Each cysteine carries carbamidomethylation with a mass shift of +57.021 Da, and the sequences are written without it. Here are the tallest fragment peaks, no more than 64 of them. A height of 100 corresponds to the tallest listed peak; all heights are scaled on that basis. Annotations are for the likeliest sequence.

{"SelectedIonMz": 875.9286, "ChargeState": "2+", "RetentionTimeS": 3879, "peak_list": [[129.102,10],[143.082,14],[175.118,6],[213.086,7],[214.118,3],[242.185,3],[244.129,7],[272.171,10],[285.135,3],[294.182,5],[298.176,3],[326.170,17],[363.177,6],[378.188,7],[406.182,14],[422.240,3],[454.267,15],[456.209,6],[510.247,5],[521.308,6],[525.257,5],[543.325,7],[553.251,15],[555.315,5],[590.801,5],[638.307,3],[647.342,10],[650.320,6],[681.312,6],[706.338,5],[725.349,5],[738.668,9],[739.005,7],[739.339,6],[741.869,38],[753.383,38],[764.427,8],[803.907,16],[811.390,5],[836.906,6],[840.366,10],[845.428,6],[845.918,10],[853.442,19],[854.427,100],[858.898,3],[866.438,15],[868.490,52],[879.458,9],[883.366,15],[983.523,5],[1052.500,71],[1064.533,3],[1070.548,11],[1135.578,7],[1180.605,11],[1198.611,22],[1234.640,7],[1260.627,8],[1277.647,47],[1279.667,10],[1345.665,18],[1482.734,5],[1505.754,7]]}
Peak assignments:
- 175.118: y1
- 272.171: y2
- 543.325: y5
- 868.490: y8
- 983.523: y9
- 1070.548: y10
- 1198.611: y11
- 1345.665: y12
- 1482.734: y13
- 741.869: y13^2
- 406.182: b3
- 553.251: b4
- 681.312: b5
- 883.366: b7
- 1180.605: y11-18
- 590.801: y11-18^2
- 378.188: a3
- 525.257: a4
- 298.176: internal SLP
- 326.170: internal PEV
Best match: [+43.0058]-PQHFQSDPEVASLPR, probability 0.99
Calculated mass: 1749.8434 Da | Share of listed intensity explained: 33% | Bond coverage: 9 of 14 | Protein: Sal-like protein 1 (SALL1, Q9NSC2) | Position in protein: 9-23 | Species: Homo sapiens | Residues the ladder does not order: P1-Q2, P8-V10, A11-L13

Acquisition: Organism of origin: Homo sapiens. Experimental condition: strain: U2OS; treatment: untreated; time: 0 h; extract: His10-SUMO-2 conjugate purification (denaturing). Peptides were produced with trypsin as the protease. Frag. method: HCD.